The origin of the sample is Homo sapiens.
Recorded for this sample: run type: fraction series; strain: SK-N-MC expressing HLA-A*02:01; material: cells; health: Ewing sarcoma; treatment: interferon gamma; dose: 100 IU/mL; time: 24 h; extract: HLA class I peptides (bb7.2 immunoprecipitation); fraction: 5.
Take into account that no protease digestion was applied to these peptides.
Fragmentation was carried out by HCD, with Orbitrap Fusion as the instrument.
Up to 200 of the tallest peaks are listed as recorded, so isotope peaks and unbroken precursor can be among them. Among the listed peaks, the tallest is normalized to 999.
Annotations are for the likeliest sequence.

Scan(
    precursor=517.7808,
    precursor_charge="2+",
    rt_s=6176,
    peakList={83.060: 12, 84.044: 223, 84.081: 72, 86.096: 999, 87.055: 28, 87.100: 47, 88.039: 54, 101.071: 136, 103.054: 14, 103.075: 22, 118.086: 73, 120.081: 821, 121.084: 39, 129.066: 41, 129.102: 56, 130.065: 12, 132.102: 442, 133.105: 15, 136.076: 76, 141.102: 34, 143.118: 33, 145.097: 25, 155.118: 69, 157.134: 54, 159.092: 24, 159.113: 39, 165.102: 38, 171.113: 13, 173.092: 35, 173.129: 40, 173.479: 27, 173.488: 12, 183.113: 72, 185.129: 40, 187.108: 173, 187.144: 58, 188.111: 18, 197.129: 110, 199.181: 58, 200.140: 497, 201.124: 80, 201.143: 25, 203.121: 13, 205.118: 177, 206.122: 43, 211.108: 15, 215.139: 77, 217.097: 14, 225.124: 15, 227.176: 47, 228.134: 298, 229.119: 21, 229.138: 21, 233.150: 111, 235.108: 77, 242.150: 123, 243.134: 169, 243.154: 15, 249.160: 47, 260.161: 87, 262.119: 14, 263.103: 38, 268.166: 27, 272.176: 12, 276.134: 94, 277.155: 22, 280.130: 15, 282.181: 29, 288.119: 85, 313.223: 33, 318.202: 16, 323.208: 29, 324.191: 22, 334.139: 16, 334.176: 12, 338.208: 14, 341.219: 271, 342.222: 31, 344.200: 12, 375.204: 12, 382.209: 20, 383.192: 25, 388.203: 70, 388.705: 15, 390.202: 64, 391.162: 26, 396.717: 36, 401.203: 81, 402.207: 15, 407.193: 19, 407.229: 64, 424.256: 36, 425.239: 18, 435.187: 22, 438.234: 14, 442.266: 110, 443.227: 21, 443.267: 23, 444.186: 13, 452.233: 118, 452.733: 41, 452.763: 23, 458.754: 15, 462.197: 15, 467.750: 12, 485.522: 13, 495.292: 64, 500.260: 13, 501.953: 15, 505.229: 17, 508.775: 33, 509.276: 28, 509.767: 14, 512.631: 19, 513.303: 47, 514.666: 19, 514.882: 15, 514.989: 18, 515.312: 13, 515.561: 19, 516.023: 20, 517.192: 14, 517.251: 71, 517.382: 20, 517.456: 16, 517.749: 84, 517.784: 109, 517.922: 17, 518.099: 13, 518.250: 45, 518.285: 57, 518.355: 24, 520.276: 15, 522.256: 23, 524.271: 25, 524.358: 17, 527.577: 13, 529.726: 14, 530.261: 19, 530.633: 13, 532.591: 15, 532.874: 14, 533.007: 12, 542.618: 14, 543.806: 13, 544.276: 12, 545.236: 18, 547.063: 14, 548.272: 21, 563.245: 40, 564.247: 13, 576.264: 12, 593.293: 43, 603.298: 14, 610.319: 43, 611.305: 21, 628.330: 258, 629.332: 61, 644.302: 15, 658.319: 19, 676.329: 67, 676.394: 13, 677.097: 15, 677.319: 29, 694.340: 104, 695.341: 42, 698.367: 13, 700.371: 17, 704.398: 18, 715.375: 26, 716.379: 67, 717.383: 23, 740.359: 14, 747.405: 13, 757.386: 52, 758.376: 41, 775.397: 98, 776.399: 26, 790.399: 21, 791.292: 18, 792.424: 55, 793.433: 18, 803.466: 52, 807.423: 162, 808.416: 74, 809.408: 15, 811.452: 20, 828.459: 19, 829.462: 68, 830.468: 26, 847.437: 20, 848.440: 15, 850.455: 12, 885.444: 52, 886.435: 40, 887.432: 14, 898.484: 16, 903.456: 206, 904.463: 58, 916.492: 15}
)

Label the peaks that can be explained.
y1	132.102
y2	260.161
y3	407.229
y4	522.256
y5	593.293
y6	694.340
y7	807.423
b2	228.134
b3	341.219
b4	442.266
b5	513.303
b6	628.330
b7	775.397
b8	903.456
y2-NH3	243.134
y3-NH3	390.202
y4-NH3	505.229
y5-NH3	576.264
y6-H2O	676.329
y6-NH3	677.319
y7-NH3	790.399
b2-NH3	211.108
b3-H2O	323.208
b3-NH3	324.191
b4-H2O	424.256
b4-NH3	425.239
b5-H2O	495.292
b6-H2O	610.319
b6-NH3	611.305
b7-H2O	757.386
b7-NH3	758.376
b8-H2O	885.444
b8-NH3	886.435
a1	87.055
a2	200.140
a3	313.223
a7	747.405
p-H2O^2+	508.775
p^2+	517.784
internal-TA-CO	145.097
internal-TA	173.092
internal-LT-CO	187.144
internal-LT-H2O	197.129
internal-LL-CO	199.181
internal-LT	215.139
internal-LL	227.176
internal-DF-CO	235.108
internal-DF	263.103
internal-FQ	276.134
internal-TAD	288.119
internal-ADF	334.139
internal-DFQ	391.162
internal-LTAD	401.203
internal-TADF	435.187
internal-ADFQ	462.197
immonium Q-NH3	84.044
immonium L/I	86.096
immonium D	88.039
immonium Q	101.071
immonium F	120.081
immonium L/I isotope	87.100
immonium F isotope	121.084
y1 isotope	133.105
a2 isotope	201.143
b2 isotope	229.138
b3 isotope	342.222
internal-LTAD isotope	402.207
b4 isotope	443.267
p-H2O^2+ isotope	509.276
b6 isotope	629.332
y6 isotope	695.341
b7 isotope	776.399
b8-NH3 isotope	887.432
b8 isotope	904.463

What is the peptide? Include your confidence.
  NLLTADFQL (high, 99%)
Likely also present: ALGSSWIISV, charge 2, m/z 516.79; its peaks: y1 118.086, b2 185.129, y2 205.118, b3 242.150, y3 318.202, y6 704.398, b7 715.375, b8 828.459